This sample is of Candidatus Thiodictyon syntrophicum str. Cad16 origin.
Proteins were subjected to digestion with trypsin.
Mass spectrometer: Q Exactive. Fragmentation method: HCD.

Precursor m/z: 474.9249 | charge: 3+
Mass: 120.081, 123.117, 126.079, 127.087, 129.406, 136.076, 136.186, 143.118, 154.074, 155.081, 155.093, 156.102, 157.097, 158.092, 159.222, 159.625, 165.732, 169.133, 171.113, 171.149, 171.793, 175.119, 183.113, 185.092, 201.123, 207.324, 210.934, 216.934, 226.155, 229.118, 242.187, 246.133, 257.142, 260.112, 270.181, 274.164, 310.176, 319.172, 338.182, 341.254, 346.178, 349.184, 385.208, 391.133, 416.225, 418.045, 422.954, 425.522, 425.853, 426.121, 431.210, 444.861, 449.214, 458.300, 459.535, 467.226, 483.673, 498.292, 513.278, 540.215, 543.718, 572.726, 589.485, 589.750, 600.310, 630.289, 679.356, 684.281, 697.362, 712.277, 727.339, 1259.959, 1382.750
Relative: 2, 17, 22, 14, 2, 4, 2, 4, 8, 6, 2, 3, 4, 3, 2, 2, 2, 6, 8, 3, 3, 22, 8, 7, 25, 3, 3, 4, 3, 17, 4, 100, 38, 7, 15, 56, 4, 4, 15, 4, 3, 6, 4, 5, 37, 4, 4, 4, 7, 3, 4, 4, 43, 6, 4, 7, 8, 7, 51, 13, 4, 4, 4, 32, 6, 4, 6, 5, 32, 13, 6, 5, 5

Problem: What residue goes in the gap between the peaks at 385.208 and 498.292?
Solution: The step is 113.084; leucine or isoleucine (L/I) has residue mass 113.084 and matches it.

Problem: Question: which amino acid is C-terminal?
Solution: R = arginine.

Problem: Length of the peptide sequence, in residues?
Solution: 14 amino acid residues.

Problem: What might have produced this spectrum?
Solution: EVVGIVEPSPPSGR (prob. 99%)

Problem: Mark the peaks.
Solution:
- y5, 513.278
- y5²⁺, 257.142
- y4, 416.225
- y7, 697.362
- a2, 201.123
- y1, 175.119
- b2, 229.118
- int(VGI), 270.181
- b5, 498.292
- y7²⁺, 349.184
- y6, 600.310
- y7-H2O, 679.356
- y3, 319.172
- b3-H2O, 310.176
- b4, 385.208
- y1-NH3, 158.092

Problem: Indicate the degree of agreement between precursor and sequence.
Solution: The m/z calculates to 474.9244, so the error is +1.0 ppm.

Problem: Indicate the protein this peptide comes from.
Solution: Uncharacterized protein (THSYN_28855, A0A2K8UG91), residues 445 to 458.

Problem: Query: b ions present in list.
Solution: b2, b4 and b5.